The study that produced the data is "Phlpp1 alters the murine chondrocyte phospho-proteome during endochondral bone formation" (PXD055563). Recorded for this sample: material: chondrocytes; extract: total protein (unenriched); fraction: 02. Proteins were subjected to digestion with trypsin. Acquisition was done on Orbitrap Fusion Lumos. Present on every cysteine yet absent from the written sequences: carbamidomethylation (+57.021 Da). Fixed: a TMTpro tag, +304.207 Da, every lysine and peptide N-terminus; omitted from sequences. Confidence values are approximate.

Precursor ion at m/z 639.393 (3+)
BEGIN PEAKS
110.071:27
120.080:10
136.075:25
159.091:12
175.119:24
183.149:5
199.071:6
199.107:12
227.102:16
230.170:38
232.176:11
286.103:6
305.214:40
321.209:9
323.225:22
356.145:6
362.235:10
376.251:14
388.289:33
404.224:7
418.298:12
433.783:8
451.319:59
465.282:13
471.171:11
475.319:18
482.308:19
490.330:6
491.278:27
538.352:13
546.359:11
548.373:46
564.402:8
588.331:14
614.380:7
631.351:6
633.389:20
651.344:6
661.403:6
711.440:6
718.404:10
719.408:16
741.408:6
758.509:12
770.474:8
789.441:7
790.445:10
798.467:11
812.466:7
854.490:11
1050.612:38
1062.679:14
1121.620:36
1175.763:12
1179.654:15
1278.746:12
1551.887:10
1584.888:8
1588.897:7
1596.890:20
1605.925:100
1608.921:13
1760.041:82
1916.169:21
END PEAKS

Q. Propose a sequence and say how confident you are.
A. KEPVLVCPPLR [very strong, 99%]

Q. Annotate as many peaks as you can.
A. 175.119 y1, 305.214 intact tag, 433.783 b2^2+, 465.282 y4-NH3, 482.308 y4, 633.389 prec-H2O^3+, 741.408 y6, 854.490 y7, 1050.612 y9, 1062.679 b4, 1175.763 b5, 1179.654 y10, 1916.169 prec

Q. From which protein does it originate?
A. Large ribosomal subunit protein mL50 (Mrpl50, Q8VDT9), residues 47 to 57.

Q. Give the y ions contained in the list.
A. y1, y4, y6, y7, y9 and y10.